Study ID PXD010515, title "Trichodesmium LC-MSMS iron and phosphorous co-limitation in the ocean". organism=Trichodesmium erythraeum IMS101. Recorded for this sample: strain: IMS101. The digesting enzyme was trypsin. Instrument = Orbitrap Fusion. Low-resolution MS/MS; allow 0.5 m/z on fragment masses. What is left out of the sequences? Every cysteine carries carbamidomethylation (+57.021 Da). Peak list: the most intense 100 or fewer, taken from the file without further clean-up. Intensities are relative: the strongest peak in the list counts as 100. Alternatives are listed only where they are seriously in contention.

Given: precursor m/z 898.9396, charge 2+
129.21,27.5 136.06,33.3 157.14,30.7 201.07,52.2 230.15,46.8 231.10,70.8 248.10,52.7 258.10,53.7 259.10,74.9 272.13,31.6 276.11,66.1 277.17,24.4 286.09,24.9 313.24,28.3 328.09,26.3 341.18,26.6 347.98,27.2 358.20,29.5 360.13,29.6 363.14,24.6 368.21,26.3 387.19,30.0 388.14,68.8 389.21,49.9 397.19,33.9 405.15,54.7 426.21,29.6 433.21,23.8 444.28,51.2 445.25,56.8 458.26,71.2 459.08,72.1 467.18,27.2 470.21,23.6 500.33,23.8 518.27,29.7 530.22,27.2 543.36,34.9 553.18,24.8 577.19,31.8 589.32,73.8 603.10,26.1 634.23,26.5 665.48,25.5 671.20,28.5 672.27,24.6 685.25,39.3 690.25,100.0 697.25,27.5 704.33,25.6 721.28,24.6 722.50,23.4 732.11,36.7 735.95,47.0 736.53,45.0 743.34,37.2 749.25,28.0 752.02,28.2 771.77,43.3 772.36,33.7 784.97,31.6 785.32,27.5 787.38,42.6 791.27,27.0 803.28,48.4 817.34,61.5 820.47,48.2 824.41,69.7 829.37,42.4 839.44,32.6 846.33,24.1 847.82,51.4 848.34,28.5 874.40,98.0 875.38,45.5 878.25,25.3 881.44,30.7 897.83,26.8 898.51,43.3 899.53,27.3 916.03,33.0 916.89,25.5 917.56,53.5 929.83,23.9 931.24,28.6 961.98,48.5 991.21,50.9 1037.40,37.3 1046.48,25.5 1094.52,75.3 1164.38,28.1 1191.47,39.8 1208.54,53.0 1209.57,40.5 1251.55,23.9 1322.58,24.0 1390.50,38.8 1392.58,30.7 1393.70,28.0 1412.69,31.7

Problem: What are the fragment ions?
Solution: 518.27 y(4), 704.33 y(6), 817.34 y(7), 874.40 y(8), 1037.40 y(9), 1094.52 y(10), 1208.54 y(11), 1392.58 y(13), 405.15 b(3), 500.33 y(4)-H2O, 258.10 b(2)-H2O, 388.14 b(3)-NH3, 743.34 b(7)-NH3, 248.10 a(2), 1251.55 a(12), 259.10 b(2)-NH3 or y(2)-NH3, 276.11 y(2) or b(2), 589.32 y(5) or b(5), 136.06 imm. Y, 875.38 y(8) isotope, 1209.57 y(11) isotope, 1393.70 y(13) isotope

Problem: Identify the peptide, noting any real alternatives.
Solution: QFEALNGYGLDAEIEK
ID confidence: 0.99

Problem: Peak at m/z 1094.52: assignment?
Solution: Peak m/z 1094.52 -> y(10): the last 10 residues (GYGLDAEIEK), charge 1+.

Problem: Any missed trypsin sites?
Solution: No site was missed.

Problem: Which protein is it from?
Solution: ABC transporter related (Tery_3394, Q10Z29), residues 127 to 142.

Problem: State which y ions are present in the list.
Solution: y4, y6, y7, y8, y9, y10, y11 and y13.